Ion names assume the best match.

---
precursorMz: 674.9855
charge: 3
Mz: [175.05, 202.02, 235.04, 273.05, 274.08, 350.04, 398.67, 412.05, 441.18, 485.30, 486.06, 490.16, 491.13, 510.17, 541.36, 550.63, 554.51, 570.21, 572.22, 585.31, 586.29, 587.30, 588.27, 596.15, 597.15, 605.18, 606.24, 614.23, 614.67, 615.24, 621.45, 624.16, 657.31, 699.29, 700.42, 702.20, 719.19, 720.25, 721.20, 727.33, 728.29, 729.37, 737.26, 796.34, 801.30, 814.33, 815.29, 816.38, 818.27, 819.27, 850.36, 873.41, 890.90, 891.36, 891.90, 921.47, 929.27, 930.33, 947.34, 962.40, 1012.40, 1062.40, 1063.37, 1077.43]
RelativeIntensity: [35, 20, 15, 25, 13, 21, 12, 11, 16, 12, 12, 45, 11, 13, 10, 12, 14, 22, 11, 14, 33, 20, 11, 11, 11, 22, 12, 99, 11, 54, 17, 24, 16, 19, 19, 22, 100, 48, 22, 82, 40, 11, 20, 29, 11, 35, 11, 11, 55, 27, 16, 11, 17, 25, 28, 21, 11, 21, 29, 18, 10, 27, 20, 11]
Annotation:
m/z 175.05: y1
m/z 202.02: y3++
m/z 490.16: y4
m/z 605.18: y5
m/z 719.19: y6
m/z 818.27: y7
m/z 947.34: y8
m/z 1062.40: y9
m/z 485.30: b4
m/z 614.23: b5
m/z 727.33: b6
m/z 814.33: b7
m/z 273.05: y2-NH3
m/z 702.20: y6-NH3
m/z 801.30: y7-NH3
m/z 930.33: y8-NH3
m/z 796.34: b7-H2O
m/z 699.29: a6
m/z 596.15: b5-H2O or y10-H2O++
m/z 491.13: y4 isotope
m/z 720.25: y6 isotope
m/z 728.29: b6 isotope
m/z 815.29: b7 isotope
m/z 819.27: y7 isotope
m/z 1063.37: y9 isotope
Sequence: RNLTEISM[Oxidation]DEVNDSIDR
Estimated confidence: 99%
Elemental formula: C80H135N25O34S; Monoisotopic mass: 2021.9324 Da; Precursor error: +1.1 ppm; Cleavages seen: 12 of 16; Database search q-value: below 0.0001; Measured neutral mass: 2021.935 Da

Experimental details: The sample comes from Trichodesmium erythraeum IMS101. Sample conditions: strain: IMS101. Protease used: trypsin. Data were collected on Orbitrap Fusion. Fragments were measured at unit resolution, so match them within 0.5 m/z.